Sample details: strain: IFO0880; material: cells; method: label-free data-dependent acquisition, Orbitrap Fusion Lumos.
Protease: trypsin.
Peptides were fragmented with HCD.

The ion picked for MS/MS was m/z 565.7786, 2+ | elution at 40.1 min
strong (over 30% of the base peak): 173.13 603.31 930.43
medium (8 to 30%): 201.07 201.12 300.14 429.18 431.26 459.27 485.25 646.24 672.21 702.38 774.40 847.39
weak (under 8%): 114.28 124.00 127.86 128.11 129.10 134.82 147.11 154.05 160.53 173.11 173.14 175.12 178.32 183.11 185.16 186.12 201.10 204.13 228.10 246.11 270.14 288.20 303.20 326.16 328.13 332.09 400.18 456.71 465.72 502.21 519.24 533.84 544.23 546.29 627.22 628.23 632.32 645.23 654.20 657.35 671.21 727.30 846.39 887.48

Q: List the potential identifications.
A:
1. TVC[Nethylmaleimide]VGDGAVGK, probability 99%

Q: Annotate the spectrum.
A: 147.11 y1 | 204.13 y2 | 303.20 y3 | 431.26 y5 | 546.29 y6 | 603.31 y7 | 702.38 y8 | 930.43 y9 | 465.72 y9++ | 201.12 b2 | 429.18 b3 | 129.10 y1-H2O | 186.12 y2-H2O | 456.71 y9-H2O++ | 183.11 b2-H2O | 173.13 a2 | 300.14 int VC[Nethylmaleimide]-CO | 328.13 int VC[Nethylmaleimide]